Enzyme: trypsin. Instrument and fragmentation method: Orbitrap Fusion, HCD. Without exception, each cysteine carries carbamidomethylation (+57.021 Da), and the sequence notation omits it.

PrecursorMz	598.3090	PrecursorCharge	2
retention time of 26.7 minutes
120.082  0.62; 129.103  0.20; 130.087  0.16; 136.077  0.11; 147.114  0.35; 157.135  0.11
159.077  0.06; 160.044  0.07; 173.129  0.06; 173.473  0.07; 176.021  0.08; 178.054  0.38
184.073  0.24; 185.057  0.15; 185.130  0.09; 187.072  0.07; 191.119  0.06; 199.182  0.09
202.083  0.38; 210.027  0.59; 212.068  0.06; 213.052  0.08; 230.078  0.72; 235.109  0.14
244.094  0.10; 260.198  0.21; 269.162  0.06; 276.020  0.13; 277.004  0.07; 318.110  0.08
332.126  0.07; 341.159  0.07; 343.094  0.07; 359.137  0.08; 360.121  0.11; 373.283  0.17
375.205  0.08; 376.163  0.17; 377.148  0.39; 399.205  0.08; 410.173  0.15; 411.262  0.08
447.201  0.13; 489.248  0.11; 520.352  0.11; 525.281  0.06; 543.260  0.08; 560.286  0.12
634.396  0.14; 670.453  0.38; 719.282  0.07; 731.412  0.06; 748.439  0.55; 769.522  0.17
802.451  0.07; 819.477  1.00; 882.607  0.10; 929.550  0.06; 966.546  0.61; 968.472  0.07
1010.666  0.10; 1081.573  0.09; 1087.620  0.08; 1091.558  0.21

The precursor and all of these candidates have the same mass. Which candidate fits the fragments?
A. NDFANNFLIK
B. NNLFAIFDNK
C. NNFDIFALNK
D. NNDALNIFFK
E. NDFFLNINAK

Candidate A: NDFANNFLIK. Series b and y, matched ions: 11 for A, 4 for B, 3 for C, 2 for D and 6 for E.

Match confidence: 0.99
Fragment matches: 147.114 (y1) | 260.198 (y2) | 373.283 (y3) | 520.352 (y4) | 634.396 (y5) | 748.439 (y6) | 819.477 (y7) | 966.546 (y8) | 1081.573 (y9) | 230.078 (b2) | 377.148 (b3) | 129.103 (y1-H2O) | 130.087 (y1-NH3) | 731.412 (y6-NH3) | 802.451 (y7-NH3) | 212.068 (b2-H2O) | 213.052 (b2-NH3) | 359.137 (b3-H2O) | 360.121 (b3-NH3) | 202.083 (a2) | 375.205 (int NFL) | 376.163 (int NNF) | 447.201 (int FANN) | 489.248 (int NNFL) | 120.082 (imm F)